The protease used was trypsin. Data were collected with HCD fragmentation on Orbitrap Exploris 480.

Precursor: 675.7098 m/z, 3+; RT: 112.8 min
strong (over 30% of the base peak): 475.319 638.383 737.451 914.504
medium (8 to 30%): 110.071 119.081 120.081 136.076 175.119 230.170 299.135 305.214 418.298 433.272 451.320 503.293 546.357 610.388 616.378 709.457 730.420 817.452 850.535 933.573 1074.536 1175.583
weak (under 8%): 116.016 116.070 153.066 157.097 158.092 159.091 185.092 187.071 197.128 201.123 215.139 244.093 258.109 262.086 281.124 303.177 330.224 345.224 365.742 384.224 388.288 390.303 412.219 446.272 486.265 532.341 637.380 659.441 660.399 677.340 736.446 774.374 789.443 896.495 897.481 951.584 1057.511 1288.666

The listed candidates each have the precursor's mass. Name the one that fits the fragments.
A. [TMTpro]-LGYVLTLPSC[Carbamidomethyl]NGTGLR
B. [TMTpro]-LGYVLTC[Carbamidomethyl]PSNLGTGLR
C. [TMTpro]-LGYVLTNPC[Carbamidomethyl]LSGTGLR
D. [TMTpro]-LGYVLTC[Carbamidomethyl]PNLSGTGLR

Best fit: B

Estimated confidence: 0.99
Peaks accounted for: 136.076 immonium Y, 157.097 int(PS-28), 158.092 y1-17, 175.119 y1, 185.092 int(PS), 197.128 int(LT-18), 215.139 int(LT), 262.086 int(TC[Carbamidomethyl]), 281.124 int(PSN-18), 299.135 int(PSN), 305.214 cleaved tag, 345.224 y3, 390.303 a1, 412.219 int(PSNL), 418.298 b1, 446.272 y4, 475.319 b2, 486.265 y5-17, 503.293 y5, 610.388 a3, 616.378 y6, 638.383 b3, 709.457 a4, 730.420 y7, 737.451 b4, 817.452 y8, 850.535 b5, 896.495 y9-18, 897.481 y9-17, 914.504 y9, 933.573 b6-18, 951.584 b6, 1057.511 y10-17, 1074.536 y10, 1175.583 y11, 1288.666 y12